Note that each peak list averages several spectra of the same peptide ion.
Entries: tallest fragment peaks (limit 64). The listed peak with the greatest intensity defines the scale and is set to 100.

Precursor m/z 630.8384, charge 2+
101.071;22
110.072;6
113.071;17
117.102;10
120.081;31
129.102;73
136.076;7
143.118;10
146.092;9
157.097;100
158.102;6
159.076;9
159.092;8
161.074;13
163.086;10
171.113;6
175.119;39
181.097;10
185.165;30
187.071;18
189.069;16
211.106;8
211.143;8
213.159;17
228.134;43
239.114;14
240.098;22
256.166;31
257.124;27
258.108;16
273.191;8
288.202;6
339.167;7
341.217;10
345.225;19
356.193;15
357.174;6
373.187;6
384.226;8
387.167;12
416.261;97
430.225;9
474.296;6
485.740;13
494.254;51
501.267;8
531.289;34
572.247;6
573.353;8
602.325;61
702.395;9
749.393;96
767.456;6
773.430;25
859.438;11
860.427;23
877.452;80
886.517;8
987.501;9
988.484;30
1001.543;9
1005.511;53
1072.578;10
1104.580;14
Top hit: (carb)-LVQQFADAGIR (secure, 99%)
Modified residues: carbamylation on the N-terminus; Chemical formula: C55H89N17O17; Theoretical neutral mass: 1259.6622 Da; Cleavages seen: 10 of 10; Taxon: Escherichia coli
Interpreted peaks:
101.071;22 Imm-Q
110.072;6 n/a
113.071;17 n/a
117.102;10 n/a
120.081;31 Imm-F
129.102;73 a1
136.076;7 n/a
143.118;10 internal GI-CO
146.092;9 n/a
157.097;100 b1
158.102;6 b1 iso1
159.076;9 internal AD-CO
159.092;8 n/a
161.074;13 n/a
163.086;10 n/a
171.113;6 internal GI
175.119;39 y1
181.097;10 n/a
185.165;30 n/a
187.071;18 internal AD
189.069;16 n/a
211.106;8 n/a
211.143;8 n/a
213.159;17 n/a
228.134;43 internal VQ
239.114;14 n/a
240.098;22 n/a
256.166;31 b2
257.124;27 internal QQ
258.108;16 internal ADA
273.191;8 n/a
288.202;6 y2
339.167;7 n/a
341.217;10 n/a
345.225;19 y3
356.193;15 internal VQQ
357.174;6 internal DAGI
373.187;6 n/a
384.226;8 b3
387.167;12 n/a
416.261;97 y4
430.225;9 y8-H2O^2
474.296;6 n/a
485.740;13 n/a
494.254;51 n/a
501.267;8 n/a
531.289;34 y5
572.247;6 n/a
573.353;8 n/a
602.325;61 y6
702.395;9 n/a
749.393;96 y7
767.456;6 n/a
773.430;25 n/a
859.438;11 y8-H2O
860.427;23 y8-NH3
877.452;80 y8
886.517;8 n/a
987.501;9 y9-H2O
988.484;30 y9-NH3
1001.543;9 n/a
1005.511;53 y9
1072.578;10 n/a
1104.580;14 y10

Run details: Sample origin: Escherichia coli. For these spectra the fragmentation method was HCD.